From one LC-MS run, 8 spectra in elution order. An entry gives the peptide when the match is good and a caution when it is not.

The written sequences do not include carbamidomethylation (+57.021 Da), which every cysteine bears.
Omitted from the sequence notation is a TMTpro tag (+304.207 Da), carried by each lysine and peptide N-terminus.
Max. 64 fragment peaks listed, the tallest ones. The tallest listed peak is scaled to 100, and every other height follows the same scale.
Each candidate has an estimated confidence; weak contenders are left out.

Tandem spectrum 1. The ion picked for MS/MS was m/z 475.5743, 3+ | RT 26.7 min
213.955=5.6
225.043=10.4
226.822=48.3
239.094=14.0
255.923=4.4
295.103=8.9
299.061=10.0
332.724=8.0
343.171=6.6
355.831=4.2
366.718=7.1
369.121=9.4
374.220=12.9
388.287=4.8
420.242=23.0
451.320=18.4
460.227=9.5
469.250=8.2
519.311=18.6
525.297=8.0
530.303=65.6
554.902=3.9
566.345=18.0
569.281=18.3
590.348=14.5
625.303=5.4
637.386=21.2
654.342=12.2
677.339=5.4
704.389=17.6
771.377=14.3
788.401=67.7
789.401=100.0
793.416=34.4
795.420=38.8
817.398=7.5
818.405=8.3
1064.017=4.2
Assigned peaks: none made
Likeliest peptide: not identified

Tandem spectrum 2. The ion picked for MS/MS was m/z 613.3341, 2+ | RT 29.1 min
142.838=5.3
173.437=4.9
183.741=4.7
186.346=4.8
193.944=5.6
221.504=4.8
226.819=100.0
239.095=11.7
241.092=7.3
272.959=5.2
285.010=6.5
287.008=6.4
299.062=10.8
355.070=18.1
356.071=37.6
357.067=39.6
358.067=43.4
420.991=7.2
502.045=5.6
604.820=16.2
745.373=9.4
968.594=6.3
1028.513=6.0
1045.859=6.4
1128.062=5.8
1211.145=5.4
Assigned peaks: none made
Likeliest peptide: unassigned

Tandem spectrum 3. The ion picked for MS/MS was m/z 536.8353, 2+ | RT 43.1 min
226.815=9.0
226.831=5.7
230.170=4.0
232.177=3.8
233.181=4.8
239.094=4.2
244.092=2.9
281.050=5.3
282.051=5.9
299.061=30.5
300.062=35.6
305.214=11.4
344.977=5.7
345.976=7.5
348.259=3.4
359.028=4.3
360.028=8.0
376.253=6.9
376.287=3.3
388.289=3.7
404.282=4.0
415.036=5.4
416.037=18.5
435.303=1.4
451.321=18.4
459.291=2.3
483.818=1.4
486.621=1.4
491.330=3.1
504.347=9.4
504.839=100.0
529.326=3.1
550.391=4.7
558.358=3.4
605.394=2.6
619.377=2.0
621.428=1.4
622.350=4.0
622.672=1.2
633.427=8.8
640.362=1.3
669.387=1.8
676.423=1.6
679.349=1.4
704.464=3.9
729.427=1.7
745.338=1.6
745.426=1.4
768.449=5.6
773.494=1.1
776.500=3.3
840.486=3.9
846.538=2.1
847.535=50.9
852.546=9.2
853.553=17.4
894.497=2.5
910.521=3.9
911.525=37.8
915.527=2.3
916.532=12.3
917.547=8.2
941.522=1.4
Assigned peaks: none made
Likeliest peptide: not identified

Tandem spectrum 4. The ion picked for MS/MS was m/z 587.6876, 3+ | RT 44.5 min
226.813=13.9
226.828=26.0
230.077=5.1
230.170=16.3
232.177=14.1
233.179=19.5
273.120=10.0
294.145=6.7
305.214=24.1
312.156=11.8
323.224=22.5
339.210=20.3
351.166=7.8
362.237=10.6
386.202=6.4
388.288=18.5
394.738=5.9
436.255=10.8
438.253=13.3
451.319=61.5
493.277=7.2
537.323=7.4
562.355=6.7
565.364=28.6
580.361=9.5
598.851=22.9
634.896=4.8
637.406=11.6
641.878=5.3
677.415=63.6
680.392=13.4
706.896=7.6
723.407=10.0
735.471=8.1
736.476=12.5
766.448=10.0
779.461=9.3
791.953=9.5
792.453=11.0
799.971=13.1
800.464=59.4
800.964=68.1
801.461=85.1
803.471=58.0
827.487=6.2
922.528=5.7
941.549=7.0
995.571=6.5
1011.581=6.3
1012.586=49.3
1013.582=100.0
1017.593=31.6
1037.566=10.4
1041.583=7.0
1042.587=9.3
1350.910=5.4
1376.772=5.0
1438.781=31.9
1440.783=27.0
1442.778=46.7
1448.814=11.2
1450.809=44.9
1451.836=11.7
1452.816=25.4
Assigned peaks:
451.319: y1 +K
565.364: y2 +N
680.392: y3 +D
779.461: y4 +V
634.896: y6++ +GK
362.237: b1 +G
493.277: b2 +M
598.851: b6++
305.214: cleaved tag
Likeliest peptide: GMGKVDNK, strong, 90%
Elemental formula: C58[13C]21H136N14[15N]6O21S
Explained intensity: 14%

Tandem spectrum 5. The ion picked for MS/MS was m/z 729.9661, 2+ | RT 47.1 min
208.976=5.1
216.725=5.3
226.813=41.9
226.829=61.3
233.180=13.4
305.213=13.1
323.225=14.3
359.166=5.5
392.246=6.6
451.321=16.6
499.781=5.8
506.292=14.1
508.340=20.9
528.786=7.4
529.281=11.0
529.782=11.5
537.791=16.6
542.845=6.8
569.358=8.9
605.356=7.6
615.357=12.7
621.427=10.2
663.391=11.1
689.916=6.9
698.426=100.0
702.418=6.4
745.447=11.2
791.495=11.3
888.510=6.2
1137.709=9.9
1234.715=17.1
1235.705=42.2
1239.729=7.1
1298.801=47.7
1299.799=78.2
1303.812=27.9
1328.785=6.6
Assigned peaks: none made
Likeliest peptide: unknown

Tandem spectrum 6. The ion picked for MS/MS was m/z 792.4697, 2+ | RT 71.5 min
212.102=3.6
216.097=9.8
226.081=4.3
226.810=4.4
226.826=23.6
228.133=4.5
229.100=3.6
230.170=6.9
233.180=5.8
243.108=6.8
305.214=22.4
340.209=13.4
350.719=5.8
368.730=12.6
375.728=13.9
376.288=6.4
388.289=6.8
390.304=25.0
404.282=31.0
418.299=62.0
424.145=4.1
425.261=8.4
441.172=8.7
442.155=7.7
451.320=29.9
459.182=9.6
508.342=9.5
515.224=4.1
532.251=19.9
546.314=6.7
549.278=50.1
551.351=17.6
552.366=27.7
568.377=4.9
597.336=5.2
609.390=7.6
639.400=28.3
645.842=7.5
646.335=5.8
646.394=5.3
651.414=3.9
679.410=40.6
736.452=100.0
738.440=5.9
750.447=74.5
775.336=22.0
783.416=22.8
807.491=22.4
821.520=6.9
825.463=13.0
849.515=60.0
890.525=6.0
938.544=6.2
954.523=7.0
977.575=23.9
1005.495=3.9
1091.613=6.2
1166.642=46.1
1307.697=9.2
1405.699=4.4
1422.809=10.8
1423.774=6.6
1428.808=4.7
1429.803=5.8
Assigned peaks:
451.320: y1 +K
508.342: y2 +G
609.390: y3 +T
825.463: y5 +SE
938.544: y6 +I
1166.642: y8 +PM
418.299: b1 +I
646.394: b3 +PM
390.304: a1
305.214: cleaved tag
Likeliest peptide: IPMISETGK, very strong, 99%
Elemental formula: C58[13C]14H124N12[15N]4O20S
Explained intensity: 22%
Taxon: Bdellovibrio bacteriovorus
Probably co-isolated: VFQAVQNTDLM(ox)APSTK/3 at m/z 792.10, with b2 551.351, y2 552.366, y3 639.400, b3 679.410, y4 736.452, b4 750.447, y5 807.491, b5 849.515, y6 954.523, b6 977.575, b7 1091.613, b9 1307.697

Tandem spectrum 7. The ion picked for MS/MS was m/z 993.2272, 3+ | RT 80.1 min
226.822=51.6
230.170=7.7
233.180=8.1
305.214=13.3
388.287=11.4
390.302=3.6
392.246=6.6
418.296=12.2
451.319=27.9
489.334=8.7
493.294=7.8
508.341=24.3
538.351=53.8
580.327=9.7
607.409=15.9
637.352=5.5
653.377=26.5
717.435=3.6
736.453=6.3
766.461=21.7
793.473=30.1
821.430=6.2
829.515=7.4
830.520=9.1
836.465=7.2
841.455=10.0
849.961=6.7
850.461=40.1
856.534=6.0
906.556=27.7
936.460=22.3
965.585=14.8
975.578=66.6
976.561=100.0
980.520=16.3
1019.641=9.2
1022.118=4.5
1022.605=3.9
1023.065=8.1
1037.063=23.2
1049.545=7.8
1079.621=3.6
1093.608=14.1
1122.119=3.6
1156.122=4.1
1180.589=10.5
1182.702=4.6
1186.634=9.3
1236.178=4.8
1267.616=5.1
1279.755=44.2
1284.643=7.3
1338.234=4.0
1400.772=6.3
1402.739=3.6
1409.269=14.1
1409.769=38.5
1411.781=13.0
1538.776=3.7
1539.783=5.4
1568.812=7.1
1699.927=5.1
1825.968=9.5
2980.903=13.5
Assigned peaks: none made
Likeliest peptide: no reliable match

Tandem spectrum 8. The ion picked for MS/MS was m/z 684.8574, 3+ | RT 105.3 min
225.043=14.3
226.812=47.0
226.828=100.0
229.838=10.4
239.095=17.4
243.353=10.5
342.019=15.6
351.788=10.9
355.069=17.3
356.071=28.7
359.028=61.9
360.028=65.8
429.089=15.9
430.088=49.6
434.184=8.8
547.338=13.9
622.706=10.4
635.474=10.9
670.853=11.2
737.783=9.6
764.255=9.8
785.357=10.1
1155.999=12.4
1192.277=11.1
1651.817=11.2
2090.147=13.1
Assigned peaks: none made
Likeliest peptide: no confident match

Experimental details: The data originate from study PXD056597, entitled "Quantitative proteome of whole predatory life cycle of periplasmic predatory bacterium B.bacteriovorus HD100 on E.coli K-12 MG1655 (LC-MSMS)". Species of origin: Bdellovibrio bacteriovorus HD100. Recorded for this sample: strain: HD100 and K-12 MG1655; material: cell pellet; genotype: wild type; medium: Ca/HEPES buffer. Digestion was done with trypsin. Instrument used: Orbitrap Fusion Lumos.